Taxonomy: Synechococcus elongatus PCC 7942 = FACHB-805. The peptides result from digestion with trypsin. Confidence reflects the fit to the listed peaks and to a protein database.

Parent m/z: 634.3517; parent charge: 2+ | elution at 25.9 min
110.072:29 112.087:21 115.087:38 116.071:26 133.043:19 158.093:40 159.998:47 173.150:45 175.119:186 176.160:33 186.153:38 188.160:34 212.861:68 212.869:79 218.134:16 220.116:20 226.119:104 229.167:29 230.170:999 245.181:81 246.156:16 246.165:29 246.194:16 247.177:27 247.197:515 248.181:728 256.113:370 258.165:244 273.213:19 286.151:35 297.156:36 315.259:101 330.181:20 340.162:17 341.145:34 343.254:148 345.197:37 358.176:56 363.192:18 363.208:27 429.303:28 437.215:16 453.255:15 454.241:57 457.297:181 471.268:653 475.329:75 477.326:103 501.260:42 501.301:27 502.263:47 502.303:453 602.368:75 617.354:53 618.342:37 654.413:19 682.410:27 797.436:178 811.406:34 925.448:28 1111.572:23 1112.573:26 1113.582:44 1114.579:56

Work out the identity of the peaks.
| m/z | ion |
|---|---|
| 175.119 | y1 |
| 246.156 | y2 |
| 471.268 | y4 |
| 811.406 | y7 |
| 925.448 | y8 |
| 343.254 | b1 |
| 457.297 | b2 |
| 682.410 | b4 |
| 797.436 | b5 |
| 158.093 | y1-NH3 |
| 453.255 | y4-H2O |
| 454.241 | y4-NH3 |
| 315.259 | a1 |
| 429.303 | a2 |
| 654.413 | a4 |
| 297.156 | int. PQA |
| 340.162 | int. NPQ |
| 341.145 | int. PQD |
| 112.087 | immonium R-NH3 |
| 230.170 | whole tag |

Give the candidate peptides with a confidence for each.
- (+229.16)-LNPQDPQAR | 99%

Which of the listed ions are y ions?
y1, y2, y4, y7 and y8.

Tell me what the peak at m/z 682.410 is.
It is b4 at m/z 682.410: the first 4 residues (LNPQ), charge 1+.